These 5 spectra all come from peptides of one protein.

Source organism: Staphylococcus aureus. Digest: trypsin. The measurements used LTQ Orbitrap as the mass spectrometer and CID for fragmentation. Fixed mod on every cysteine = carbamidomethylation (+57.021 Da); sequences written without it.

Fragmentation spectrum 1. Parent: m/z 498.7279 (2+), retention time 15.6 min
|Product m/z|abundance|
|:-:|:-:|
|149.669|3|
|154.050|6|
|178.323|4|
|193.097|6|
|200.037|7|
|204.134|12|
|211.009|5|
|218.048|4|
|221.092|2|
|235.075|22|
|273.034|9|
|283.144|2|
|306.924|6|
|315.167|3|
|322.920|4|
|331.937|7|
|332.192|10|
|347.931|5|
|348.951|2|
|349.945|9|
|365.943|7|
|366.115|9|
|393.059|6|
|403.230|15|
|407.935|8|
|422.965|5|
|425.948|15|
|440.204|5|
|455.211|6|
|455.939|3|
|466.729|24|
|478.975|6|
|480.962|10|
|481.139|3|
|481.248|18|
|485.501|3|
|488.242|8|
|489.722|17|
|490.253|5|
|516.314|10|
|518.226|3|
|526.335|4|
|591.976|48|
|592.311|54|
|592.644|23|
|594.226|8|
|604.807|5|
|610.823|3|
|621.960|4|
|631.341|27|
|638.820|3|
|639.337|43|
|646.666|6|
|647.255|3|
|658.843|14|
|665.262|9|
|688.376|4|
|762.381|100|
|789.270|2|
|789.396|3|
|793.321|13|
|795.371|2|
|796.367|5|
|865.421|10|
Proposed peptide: SM(+15.99)MDLAQGK (confidence 99%)
Peaks accounted for: {"y2+": 204.134, "b2+": 235.075, "y3-NH3+": 315.167, "y3+": 332.192, "b3+": 366.115, "y4+": 403.230, "y8++": 455.211, "prec-CH4SO++": 466.729, "b4+": 481.139, "prec-H2O++": 489.722, "y5+": 516.314, "b5+": 594.226, "y6+": 631.341, "b6-H2O+": 647.255, "b6+": 665.262, "y7+": 762.381, "b7+": 793.321}

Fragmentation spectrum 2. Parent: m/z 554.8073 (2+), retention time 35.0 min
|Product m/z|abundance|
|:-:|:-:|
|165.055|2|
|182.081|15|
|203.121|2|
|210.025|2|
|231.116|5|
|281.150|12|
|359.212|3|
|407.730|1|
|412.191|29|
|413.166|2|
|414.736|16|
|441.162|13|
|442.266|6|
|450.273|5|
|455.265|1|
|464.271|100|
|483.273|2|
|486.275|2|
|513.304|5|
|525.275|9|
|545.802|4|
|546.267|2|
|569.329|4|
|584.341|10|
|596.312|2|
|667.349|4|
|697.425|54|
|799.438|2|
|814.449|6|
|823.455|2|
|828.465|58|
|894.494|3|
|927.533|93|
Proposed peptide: KAEIAAIMVY (confidence 99%)
Peaks accounted for: {"y1+": 182.081, "MV-CO internal": 203.121, "MV internal": 231.116, "y2+": 281.150, "y3+": 412.191, "b8++": 414.736, "b4+": 442.266, "b9-H2O++": 455.265, "b9++": 464.271, "b5+": 513.304, "y4+": 525.275, "prec-H2O++": 545.802, "b6+": 584.341, "y5+": 596.312, "y6+": 667.349, "b7+": 697.425, "b8+": 828.465, "b9+": 927.533}

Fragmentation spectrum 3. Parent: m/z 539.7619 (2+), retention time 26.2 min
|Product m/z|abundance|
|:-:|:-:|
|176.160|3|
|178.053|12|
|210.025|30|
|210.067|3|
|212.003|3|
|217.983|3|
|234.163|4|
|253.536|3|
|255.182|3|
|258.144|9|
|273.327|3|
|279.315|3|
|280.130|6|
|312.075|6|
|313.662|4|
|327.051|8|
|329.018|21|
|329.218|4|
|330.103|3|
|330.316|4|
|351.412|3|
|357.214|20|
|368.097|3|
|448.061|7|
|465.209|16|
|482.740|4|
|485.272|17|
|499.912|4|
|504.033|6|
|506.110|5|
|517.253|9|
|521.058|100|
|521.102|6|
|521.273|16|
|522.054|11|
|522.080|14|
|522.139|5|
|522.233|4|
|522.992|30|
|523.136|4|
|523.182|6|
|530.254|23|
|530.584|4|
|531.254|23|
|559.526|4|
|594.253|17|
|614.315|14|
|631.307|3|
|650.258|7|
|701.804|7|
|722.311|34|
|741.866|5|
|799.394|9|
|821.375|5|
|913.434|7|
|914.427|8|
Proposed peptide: SAVVQEGQNF (confidence 99%)
Peaks accounted for: {"b3+": 258.144, "y2+": 280.130, "a4+": 329.218, "b4+": 357.214, "y4+": 465.209, "b5+": 485.272, "prec-NH3++": 531.254, "y5+": 594.253, "b6+": 614.315, "y6+": 722.311, "b8+": 799.394, "y7+": 821.375, "b9+": 913.434}

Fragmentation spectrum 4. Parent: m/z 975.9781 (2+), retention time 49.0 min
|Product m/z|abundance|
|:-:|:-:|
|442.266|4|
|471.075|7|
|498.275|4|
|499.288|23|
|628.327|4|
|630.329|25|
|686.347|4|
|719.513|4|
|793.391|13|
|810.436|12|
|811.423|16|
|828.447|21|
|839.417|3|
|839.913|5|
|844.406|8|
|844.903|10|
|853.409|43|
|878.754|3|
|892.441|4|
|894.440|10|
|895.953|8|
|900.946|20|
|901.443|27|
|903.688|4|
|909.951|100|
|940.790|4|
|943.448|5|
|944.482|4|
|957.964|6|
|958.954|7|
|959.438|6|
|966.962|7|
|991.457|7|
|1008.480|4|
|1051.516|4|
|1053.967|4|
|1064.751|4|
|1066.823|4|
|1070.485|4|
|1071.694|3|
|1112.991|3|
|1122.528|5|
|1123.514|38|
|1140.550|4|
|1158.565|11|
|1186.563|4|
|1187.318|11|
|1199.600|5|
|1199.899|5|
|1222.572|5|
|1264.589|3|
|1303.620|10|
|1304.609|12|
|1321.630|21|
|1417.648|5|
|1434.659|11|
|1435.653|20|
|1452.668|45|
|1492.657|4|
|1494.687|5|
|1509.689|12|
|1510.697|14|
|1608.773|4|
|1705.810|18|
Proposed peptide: ELTLGNTVDNTYMGPVIN (confidence 99%)
Peaks accounted for: {"y4+": 442.266, "y5+": 499.288, "b6+": 628.327, "y6+": 630.329, "y7+": 793.391, "b8-H2O+": 810.436, "b8-NH3+": 811.423, "b8+": 828.447, "y8+": 894.440, "y9-NH3+": 991.457, "y9+": 1008.480, "y10+": 1123.514, "b11-H2O+": 1140.550, "b11+": 1158.565, "y11+": 1222.572, "b12-H2O+": 1303.620, "b12-NH3+": 1304.609, "b12+": 1321.630, "b13-H2O+": 1434.659, "b13-NH3+": 1435.653, "b13+": 1452.668, "b14-NH3+": 1492.657, "y14+": 1494.687, "b14+": 1509.689, "b14+ 13C": 1510.697, "b16+": 1705.810}

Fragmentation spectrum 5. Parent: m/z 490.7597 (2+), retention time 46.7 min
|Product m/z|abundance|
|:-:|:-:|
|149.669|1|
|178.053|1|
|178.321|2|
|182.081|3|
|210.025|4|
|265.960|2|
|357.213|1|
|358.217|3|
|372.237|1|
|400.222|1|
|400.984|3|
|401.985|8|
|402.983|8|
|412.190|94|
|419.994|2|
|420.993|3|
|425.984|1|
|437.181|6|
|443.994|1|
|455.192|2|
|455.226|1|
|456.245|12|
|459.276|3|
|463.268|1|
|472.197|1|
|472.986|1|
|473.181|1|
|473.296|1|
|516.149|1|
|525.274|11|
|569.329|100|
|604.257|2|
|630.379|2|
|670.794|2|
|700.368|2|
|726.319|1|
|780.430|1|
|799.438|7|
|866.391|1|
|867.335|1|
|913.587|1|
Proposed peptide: AEIAAIMVY (confidence 98%)
Peaks accounted for: {"y1+": 182.081, "y3+": 412.190, "b5+": 456.245, "y4+": 525.274, "b6+": 569.329, "b7+": 700.368, "y7+": 780.430, "b8+": 799.438}

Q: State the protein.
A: 1-pyrroline-5-carboxylate dehydrogenase (rocA, P63939).

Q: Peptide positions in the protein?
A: KAEIAAIMVY (112-121), AEIAAIMVY (113-121), SMMDLAQGK (147-155), SAVVQEGQNF (270-279), ELTLGNTVDNTYMGPVIN (346-363).

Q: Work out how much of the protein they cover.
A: 47 of 514 residues (9%).